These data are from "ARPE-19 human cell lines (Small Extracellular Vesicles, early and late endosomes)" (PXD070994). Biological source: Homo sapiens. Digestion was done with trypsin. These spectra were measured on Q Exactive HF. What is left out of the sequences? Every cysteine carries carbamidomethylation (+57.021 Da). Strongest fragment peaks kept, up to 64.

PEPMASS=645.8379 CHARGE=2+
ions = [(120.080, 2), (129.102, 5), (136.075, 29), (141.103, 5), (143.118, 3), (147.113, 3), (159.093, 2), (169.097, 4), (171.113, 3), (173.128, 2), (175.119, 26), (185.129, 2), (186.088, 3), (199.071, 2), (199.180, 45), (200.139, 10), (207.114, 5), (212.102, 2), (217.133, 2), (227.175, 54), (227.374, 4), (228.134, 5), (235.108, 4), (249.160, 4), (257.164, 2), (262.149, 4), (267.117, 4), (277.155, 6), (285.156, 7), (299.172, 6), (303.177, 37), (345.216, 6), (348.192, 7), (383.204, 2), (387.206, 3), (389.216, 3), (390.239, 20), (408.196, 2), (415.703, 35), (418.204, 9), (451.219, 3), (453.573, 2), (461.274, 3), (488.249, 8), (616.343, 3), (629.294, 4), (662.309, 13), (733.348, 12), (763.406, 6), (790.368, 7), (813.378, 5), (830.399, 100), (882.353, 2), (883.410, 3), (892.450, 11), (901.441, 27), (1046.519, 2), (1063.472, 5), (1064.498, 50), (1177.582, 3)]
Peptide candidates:
1. ILYAPAGSEVDR: very high
Precursor mass error: -0.2 ppm; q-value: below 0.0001; Taxon: Homo sapiens; Order taken from the database: G7-E9, V10-D11
Fragment annotation: y1 (175.119) | y3 (389.216) | y6 (662.309) | y7 (733.348) | y8 (830.399) | y8²⁺ (415.703) | y9 (901.441) | y9²⁺ (451.219) | y10 (1064.498) | y11 (1177.582) | b2 (227.175) | b3 (390.239) | b4 (461.274) | y8-NH3 (813.378) | a2 (199.180) | internal AP-CO (141.103) | internal AP (169.097) | internal YA-CO (207.114) | internal YA (235.108) | internal LY-CO (249.160) | internal LY (277.155) | internal LYA (348.192) | immonium Y (136.075)